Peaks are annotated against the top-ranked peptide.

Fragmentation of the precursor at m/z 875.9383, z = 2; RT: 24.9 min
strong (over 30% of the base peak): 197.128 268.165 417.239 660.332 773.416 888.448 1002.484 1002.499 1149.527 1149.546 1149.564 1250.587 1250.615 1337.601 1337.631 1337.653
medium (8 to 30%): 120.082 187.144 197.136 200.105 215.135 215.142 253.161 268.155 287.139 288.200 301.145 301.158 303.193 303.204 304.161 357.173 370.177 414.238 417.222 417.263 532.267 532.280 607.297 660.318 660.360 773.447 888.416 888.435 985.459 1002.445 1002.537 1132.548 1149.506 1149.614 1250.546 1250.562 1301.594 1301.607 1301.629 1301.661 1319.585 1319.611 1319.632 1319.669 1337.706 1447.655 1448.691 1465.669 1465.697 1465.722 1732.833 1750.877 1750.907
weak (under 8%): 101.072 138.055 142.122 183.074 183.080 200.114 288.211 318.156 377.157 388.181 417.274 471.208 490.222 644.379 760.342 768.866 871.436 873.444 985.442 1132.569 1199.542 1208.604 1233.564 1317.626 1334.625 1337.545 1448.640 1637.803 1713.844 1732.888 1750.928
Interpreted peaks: y2+ at 304.16 | y3+ at 417.24 | y4+ at 532.27 | y5+ at 660.33 | y6+ at 773.42 | y7+ at 888.45 | y8+ at 1002.48 | y9+ at 1149.55 | y10+ at 1250.62 | y11+ at 1337.63 | y12+ at 1465.70 | y13++ at 768.87 | y14+ at 1637.80 | b2+ at 215.14 | b4+ at 414.24 | b12+ at 1334.63 | y2-NH3+ at 287.14 | y8-NH3+ at 985.46 | y9-NH3+ at 1132.55 | y10-NH3+ at 1233.56 | y11-H2O+ at 1319.63 | y11-H2O++ at 660.32 | y12-H2O+ at 1447.66 | y12-NH3+ at 1448.64 | y13-NH3++ at 760.34 | b2-H2O+ at 197.13 | b3-H2O+ at 268.17 | a2+ at 187.14 | int. AQ at 200.11 | int. TAQS at 388.18 | imm Q at 101.07 | imm F at 120.08
Peptide: ITAQSTFNDLQDLRE
Conf.: 99%
Other contenders: nothing close
Mods: none | Molecular formula: C74H119N21O28 | Calculated monoisotopic mass: 1749.8533 Da | Mass error: +5.0 ppm | Bonds covered: 13 of 14 | Precursor neutral mass: 1749.862 Da

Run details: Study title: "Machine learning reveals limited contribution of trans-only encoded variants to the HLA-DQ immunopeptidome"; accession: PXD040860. Sample species: Homo sapiens. Recorded for this sample: run type: fraction series; strain: IHW09084; material: HLA-homozygous B lymphoblastoid cells; medium: RPMI with 15% fetal bovine serum and sodium pyruvate; extract: HLA-DQ-bound peptides (SPVL3 antibody affinity eluate); fraction: RP-HPLC fraction 22. Note that the peptides were measured with no protease digestion. Mass spectrometer: TripleTOF 5600.